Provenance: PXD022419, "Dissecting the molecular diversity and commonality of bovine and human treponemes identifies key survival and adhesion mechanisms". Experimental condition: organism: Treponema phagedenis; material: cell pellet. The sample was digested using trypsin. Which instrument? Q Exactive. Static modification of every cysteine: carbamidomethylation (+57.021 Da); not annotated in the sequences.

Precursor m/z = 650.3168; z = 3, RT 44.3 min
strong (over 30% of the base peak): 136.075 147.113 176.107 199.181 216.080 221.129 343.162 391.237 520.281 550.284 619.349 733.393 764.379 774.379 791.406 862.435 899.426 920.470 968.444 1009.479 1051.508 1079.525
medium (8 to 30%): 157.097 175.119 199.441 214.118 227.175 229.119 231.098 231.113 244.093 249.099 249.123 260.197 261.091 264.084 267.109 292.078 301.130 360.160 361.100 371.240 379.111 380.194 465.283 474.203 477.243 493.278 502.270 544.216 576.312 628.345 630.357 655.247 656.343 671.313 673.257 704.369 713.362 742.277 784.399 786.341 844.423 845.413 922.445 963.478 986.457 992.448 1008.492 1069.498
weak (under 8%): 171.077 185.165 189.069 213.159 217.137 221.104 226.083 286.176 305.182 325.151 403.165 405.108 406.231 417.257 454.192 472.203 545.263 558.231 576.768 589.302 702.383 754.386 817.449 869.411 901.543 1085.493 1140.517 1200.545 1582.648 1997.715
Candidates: {"LLEHYGADSTENVEMIK": "confident, 99%"}
Mods: none
Monoisotopic mass: 1947.9248 Da
Share of listed intensity explained: 42%
Bond coverage: 14 of 16
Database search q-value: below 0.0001
Observed mass: 1947.929 Da
Peak labels:
136.075 → Y immonium
147.113 → y1
199.181 → a2
227.175 → b2
244.093 → internal GAD
260.197 → y2
325.151 → internal ENV-H2O
343.162 → internal ENV
360.160 → internal VEM
380.194 → internal LEH
391.237 → y3
465.283 → a4
472.203 → internal ENVE
474.203 → internal NVEM
493.278 → b4
502.270 → y4-H2O
520.281 → y4
619.349 → y5
628.345 → a5
656.343 → b5
713.362 → b6
733.393 → y6
784.399 → b7
844.423 → y7-H2O
845.413 → y7-NH3
862.435 → y7
899.426 → b8
963.478 → y8
968.444 → b9-H2O
986.457 → b9
1069.498 → b10-H2O